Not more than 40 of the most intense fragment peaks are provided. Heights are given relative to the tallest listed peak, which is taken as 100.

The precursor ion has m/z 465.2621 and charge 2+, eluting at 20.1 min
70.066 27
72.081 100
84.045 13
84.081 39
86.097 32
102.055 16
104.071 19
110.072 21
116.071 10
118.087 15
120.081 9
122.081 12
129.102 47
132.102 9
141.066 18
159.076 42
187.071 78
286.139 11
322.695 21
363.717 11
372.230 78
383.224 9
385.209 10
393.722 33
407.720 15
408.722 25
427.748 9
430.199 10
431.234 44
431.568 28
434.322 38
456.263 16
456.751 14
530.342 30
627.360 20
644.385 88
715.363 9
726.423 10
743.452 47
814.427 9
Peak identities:
V immonium: 72.08
E-H2O immonium: 84.05
K-NH3 immonium: 84.08
L/I immonium: 86.10
E immonium: 102.06
y1: 132.10
a2: 159.08
b2: 187.07
b3: 286.14
y6^2: 322.70
y7-NH3^2: 363.72
y7^2: 372.23
y8-H2O^2: 427.75
precursor-NH3^2: 456.75
y5: 530.34
y6-NH3: 627.36
y6: 644.39
y7-NH3: 726.42
y7: 743.45
Possible peptides:
1. GEVNGRKGL - 0.98
Calculated mass: 928.5090 Da
Intensity explained: 61%
Cleavages seen: 4 of 8
Source protein: Crk-like protein (CRKL, P46109)
Protein positions: 277-285
Species: Homo sapiens
Observed mass: 928.510 Da

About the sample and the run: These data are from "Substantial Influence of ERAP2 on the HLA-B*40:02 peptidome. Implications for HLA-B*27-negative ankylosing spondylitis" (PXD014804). The sample was taken from Homo sapiens. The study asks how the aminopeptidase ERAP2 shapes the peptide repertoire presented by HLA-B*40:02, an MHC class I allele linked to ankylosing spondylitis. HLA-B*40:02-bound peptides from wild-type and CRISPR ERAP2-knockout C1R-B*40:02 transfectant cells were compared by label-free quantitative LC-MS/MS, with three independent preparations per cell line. Experimental condition: strain: HMy2.C1R transfected with HLA-B*40:02; material: B lymphoblastoid cells; extract: HLA class I-bound peptides (W6/32 immunoaffinity, acid elution). Digestion enzyme: none used. Instrument = Q Exactive; fragmentation = HCD.